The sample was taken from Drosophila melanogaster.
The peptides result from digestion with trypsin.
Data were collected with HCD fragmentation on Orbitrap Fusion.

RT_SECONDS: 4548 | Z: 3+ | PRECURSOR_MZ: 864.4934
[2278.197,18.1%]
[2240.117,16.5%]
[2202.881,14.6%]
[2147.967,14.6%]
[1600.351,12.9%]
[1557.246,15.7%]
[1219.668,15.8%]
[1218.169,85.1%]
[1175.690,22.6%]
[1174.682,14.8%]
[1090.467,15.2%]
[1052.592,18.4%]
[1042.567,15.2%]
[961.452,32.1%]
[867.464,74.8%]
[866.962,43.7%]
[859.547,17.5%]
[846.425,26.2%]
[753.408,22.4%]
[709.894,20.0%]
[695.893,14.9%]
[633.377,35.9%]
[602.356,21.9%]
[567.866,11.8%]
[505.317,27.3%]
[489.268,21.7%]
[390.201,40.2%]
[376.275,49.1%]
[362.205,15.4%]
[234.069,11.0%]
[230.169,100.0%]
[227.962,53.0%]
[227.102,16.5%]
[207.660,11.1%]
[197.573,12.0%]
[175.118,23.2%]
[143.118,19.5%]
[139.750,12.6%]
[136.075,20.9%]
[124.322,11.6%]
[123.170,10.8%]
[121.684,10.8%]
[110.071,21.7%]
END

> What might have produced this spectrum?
{"[TMT6plex]-C[Carbamidomethyl]VIEDDK[TMT6plex]VSIDLLQEK[TMT6plex]": "99%"}

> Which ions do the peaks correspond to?
y1: 376.28
y2: 505.32
y3: 633.38
y5: 859.55
y8: 1174.68
b1: 390.20
b2: 489.27
b3: 602.36
b5: 846.43
b6: 961.45
b11++: 866.96
a1: 362.21
cleaved tag: 230.17
b11++ M+1: 867.46

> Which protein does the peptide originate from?
Probable elongation factor 1-beta (eEF1beta, O96827), residues 188 to 203.

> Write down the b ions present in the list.
b1, b2, b3, b5, b6 and b11.

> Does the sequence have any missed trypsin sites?
1: after K7.

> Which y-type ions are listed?
y1, y2, y3, y5 and y8.